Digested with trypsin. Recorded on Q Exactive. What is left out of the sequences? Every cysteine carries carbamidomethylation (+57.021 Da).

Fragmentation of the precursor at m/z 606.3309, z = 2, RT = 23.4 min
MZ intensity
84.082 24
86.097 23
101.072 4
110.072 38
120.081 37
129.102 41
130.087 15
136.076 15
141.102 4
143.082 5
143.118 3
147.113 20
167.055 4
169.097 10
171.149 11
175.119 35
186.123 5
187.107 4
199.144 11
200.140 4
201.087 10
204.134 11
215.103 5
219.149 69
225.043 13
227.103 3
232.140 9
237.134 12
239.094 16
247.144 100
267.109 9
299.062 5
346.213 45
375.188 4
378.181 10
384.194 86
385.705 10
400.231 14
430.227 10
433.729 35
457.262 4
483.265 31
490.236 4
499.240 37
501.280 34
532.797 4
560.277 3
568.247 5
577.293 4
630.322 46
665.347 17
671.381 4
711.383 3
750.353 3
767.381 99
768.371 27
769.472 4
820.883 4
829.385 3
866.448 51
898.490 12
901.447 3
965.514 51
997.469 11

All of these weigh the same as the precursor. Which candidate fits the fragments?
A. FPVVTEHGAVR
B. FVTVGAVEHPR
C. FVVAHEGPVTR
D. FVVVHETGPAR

It's D: FVVVHETGPAR.

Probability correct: 0.99
Ion assignments:
110.072 immonium H
120.081 immonium F
141.102 internal PA-CO
169.097 internal PA
171.149 internal VV-CO
175.119 y1
199.144 internal VV
219.149 a2
237.134 internal VH
247.144 b2
267.109 internal HE
346.213 b3
375.188 y7-H2O^2
384.194 y7^2
400.231 y4
433.729 y8^2
483.265 y9^2
501.280 y5
532.797 y10^2
630.322 y6
711.383 b6
750.353 y7-NH3
767.381 y7
866.448 y8
965.514 y9